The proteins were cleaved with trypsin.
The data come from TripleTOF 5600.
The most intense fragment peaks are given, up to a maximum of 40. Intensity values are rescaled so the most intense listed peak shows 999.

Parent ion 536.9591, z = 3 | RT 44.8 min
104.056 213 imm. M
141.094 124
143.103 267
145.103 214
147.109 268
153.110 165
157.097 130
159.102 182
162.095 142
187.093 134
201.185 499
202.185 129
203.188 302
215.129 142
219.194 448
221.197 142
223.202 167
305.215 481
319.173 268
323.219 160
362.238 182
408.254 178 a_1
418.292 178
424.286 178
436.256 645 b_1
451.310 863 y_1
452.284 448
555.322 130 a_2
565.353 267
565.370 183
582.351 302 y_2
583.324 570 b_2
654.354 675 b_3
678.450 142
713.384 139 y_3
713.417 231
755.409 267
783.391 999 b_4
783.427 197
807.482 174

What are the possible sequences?
[iTRAQ8plex]-MFAEIMMK[iTRAQ8plex] (confidence 0.99)

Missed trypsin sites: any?
None present.

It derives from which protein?
U4/U6 small nuclear ribonucleoprotein Prp31 (Prpf31, Q8CCF0), residues 59 to 66.

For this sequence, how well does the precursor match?
Since the calculated m/z is 536.9639, the error works out to -8.9 ppm.